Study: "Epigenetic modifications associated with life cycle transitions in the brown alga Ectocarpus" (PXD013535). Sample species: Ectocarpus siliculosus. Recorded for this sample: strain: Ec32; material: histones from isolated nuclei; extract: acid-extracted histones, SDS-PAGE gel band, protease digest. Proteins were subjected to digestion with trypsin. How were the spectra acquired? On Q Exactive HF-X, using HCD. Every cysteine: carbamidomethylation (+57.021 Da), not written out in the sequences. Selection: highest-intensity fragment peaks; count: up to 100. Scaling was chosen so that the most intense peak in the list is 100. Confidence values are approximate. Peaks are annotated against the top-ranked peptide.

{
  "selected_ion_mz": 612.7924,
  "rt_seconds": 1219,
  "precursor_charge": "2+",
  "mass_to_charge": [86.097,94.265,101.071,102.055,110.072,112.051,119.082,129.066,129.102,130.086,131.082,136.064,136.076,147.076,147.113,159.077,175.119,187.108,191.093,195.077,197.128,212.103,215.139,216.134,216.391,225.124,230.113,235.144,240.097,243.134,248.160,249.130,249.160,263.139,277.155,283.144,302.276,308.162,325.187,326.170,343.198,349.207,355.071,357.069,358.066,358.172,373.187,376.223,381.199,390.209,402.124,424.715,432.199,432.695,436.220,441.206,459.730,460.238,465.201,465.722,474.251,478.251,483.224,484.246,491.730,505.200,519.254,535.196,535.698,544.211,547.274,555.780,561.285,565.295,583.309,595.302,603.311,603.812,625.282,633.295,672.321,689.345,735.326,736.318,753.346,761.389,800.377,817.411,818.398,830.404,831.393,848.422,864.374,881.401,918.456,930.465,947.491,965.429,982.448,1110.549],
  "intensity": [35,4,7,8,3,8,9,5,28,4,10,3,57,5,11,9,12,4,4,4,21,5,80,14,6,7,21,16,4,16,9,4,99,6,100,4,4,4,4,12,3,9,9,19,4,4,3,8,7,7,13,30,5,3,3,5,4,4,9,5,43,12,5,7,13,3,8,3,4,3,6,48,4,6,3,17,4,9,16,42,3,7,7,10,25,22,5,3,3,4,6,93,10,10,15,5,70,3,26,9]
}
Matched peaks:
y1 +K	147.113
y2 +T	248.160
y3 +T	349.207
y4 +E	478.251
y5 +M(+15.99)	625.282
y6 +Q	753.346
y7 +Q	881.401
y7 2+	441.206
y8 +T	982.448
y8 2+	491.730
b2 +EI	243.134
y1-H2O	129.102
y1-NH3	130.086
y4-H2O	460.238
y5-CH4SO	561.285
y6-CH4SO	689.345
y6-H2O	735.326
y6-NH3	736.318
y7-CH4SO	817.411
y7-NH3	864.374
y7-H2O 2+	432.199
y7-NH3 2+	432.695
y8-CH4SO	918.456
y8-NH3	965.429
y8-CH4SO 2+	459.730
b2-H2O	225.124
b3-H2O	326.170
a1	102.055
a2	215.139
int(ITQ-H2O)	325.187
int(ITQ)	343.198
int(TQQ)	358.172
imm L/I	86.097
imm Q	101.071
Putative peptide: EITQQM(+15.99)ETTK
Probability correct: 99%
Share of listed intensity explained: 30% | Bond coverage: 8 of 9 | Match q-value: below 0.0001 | Protein: ATP synthase subunit b, chloroplastic (atpF, D1J795) | Organism: Ectocarpus siliculosus
Probably mixed in: IYVSKNENTR (2+), giving y1 175.119, b2 277.155, b3 376.223, y3 390.209, y4 519.254, y5 633.295, y6 761.389, y7 848.422, y8 947.491, y9 1110.549